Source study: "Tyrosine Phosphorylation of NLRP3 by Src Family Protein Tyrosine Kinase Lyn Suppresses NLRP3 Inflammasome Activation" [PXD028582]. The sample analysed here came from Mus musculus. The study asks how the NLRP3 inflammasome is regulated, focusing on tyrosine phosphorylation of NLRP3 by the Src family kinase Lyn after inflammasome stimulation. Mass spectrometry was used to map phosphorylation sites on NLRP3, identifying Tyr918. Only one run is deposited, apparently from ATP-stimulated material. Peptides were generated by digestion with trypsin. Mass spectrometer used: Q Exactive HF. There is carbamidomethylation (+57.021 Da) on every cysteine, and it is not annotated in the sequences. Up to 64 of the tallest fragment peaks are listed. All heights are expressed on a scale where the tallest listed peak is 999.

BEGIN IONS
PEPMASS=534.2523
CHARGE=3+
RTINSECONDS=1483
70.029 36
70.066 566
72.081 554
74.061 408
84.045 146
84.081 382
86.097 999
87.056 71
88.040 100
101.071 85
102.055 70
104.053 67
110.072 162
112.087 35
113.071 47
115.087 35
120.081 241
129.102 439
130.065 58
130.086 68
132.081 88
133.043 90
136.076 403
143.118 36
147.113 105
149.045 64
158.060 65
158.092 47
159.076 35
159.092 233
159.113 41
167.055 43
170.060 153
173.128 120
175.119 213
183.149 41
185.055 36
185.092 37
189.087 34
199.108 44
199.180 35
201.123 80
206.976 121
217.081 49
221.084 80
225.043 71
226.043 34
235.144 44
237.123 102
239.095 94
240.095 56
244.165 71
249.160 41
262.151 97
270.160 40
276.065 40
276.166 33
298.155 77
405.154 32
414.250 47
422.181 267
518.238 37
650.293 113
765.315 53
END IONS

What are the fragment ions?
175.12,y1 +R
262.15,y2 +S
422.18,y3 +C
650.29,y5 +DL
765.32,y6 +D
158.09,b2++ +WK
414.25,b3 +V
405.15,y3-NH3
518.24,y4-NH3
298.16,b2-NH3
72.08,V immonium
74.06,T immonium
84.08,K-NH3 immonium
86.10,L/I immonium
88.04,D immonium
112.09,R-NH3 immonium
133.04,C(cam) immonium
136.08,Y immonium
159.09,W immonium

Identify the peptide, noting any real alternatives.
WKVYGTTDDLCSR (0.99)

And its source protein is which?
Macrophage mannose receptor 1 (Mrc1, Q61830), residues 139 to 151.

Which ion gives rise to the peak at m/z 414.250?
At m/z 414.250: b3, corresponding to the first 3 residues (WKV), charge 1+.

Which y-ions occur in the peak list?
y1, y2, y3, y5 and y6.

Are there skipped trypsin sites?
1 missed: after K2.